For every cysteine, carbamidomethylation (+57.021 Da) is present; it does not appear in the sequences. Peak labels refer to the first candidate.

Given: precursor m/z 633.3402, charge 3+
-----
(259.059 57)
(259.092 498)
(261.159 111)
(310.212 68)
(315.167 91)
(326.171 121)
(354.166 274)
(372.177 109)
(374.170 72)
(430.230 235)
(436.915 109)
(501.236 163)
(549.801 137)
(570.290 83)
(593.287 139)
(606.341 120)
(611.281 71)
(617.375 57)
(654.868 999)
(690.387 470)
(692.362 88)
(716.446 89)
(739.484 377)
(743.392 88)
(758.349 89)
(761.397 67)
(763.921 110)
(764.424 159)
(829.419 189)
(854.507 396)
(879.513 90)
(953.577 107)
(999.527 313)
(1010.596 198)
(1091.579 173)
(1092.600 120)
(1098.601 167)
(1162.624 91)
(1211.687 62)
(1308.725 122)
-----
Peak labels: y_12++ at 654.868, b_2+ at 259.092, y_13++ at 690.387, y_9+ at 999.527, b_3-H2O+ at 354.166, y_4+ at 430.230, y_7+ at 829.419, y_10+ at 1098.601, b_4-H2O+ at 501.236, y_14++ M+1 at 764.424, y_5+ at 593.287, y_10++ at 549.801, y_12+ at 1308.725, y_11++ at 606.341, IF internal at 261.159, y_14++ at 763.921, b_3+ at 372.177, y_3-H2O+ at 315.167, y_6+ at 692.362, PLV internal at 310.212, y_11+ at 1211.687, PLVGLH internal at 617.375
Peptide: EEIFAPLVGLHVYPDAK
How sure: 99%
Modifications: none
Calculated monoisotopic mass: 1896.9985 Da
Precursor mass error: +0.1 ppm
Bonds covered: 11 of 16
Observed mass: 1896.999 Da
Order not fixed by the main ion series: G9-L10, P14-K17

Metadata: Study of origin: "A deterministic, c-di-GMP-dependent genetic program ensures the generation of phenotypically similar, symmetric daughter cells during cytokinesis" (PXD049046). The origin of the sample is Myxococcus xanthus. Sample conditions: material: cells; treatment: biotin 100 µM and cephalexin 35 µg/ml; time: 4 h; medium: 1% CTT liquid medium; extract: streptavidin enrichment of biotinylated proteins, on-bead tryptic digest. Proteins were cut into peptides with trypsin. How were the spectra acquired? On Orbitrap Exploris 480, using HCD.